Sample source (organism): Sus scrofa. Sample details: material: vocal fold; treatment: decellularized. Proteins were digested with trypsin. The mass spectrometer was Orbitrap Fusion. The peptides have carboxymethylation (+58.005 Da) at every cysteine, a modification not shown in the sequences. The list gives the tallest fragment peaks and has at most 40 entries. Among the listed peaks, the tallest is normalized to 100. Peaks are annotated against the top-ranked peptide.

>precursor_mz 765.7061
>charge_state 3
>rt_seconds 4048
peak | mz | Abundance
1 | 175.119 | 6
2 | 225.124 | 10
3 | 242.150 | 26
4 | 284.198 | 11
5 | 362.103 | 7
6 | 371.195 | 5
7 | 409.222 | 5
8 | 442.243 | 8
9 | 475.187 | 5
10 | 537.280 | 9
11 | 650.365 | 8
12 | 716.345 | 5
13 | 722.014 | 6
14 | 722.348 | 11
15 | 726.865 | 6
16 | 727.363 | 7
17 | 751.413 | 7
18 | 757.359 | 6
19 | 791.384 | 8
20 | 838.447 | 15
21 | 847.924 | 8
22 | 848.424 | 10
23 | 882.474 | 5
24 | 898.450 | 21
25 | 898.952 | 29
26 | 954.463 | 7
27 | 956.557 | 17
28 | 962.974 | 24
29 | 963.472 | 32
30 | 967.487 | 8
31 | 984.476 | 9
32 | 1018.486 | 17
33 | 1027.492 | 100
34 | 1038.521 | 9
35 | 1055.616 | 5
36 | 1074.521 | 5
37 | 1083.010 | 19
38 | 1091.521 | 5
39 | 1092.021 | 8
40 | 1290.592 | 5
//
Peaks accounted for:
ion	m/z
y1	175.119
y3	409.222
y4	537.280
y5	650.365
y6	751.413
y7	838.447
y8	967.487
y9	1038.521
y12++	726.865
y13++	791.384
y14++	847.924
y15++	898.450
y16++	962.974
y17++	1027.492
y18++	1091.521
b2	242.150
b3	371.195
y16-NH3++	954.463
y17-H2O++	1018.486
y18-NH3++	1083.010
b2-NH3	225.124
y12++ iso1	727.363
y14++ iso1	848.424
y15++ iso1	898.952
y16++ iso1	963.472
y18++ iso1	1092.021
Possible sequences:
1) LQEETLQ(+0.98)REEAESTLQSFR [90%]
Chemical formula: C96H155N27O38 | Calculated mass: 2294.1026 Da | Share of listed intensity explained: 79% | Backbone bonds with an ion: 15 of 18 | Measured neutral mass: 2294.096 Da